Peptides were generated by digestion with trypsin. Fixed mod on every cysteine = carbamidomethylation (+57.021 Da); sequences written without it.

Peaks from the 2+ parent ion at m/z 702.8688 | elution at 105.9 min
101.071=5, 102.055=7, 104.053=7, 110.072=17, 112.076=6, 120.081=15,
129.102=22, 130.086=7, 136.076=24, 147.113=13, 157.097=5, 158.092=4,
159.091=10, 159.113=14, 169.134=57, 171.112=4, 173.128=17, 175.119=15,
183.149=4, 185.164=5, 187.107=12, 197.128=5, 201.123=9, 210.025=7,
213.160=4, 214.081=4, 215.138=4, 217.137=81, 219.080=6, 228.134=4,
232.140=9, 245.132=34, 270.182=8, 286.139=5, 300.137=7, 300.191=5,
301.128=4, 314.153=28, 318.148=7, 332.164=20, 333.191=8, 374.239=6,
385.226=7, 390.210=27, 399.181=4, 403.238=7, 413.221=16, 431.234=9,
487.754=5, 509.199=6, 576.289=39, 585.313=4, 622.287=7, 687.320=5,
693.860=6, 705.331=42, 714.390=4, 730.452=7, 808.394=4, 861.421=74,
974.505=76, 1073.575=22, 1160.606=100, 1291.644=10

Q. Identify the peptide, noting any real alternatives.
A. IMSVIK[+27.9949]EWGTGR
Assignment confidence: very likely, 90%

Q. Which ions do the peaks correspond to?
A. 1160.606 y10; 217.137 a2; 974.505 y8; 861.421 y7; 705.331 y6; 576.289 y5; 245.132 b2; 314.153 b3-H2O; 390.210 y4; 1073.575 y9; 332.164 b3; 413.221 b4-H2O; 175.119 y1; 159.113 internal SV-CO; 187.107 internal SV; 159.091 imm(W); 1291.644 y11; 232.140 y2; 431.234 b4; 270.182 internal IK[+27.9949]; 333.191 y3; 104.053 imm(M); 318.148 internal MSV; 403.238 a4; 300.137 internal MSV-H2O; 102.055 imm(E); 219.080 internal MS; 693.860 precursor-H2O^2; 487.754 y8^2; 185.164 internal VI-CO; 687.320 y6-H2O; 300.191 internal SVI; 286.139 internal K[+27.9949]E; 213.160 internal VI; 158.092 y1-NH3

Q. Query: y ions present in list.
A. y1, y2, y3, y4, y5, y6, y7, y8, y9, y10 and y11.

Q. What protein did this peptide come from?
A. Sarcoplasmic/endoplasmic reticulum calcium ATPase 1 (Atp2a1, Q8R429), residues 545 to 556.

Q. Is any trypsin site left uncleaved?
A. None were missed.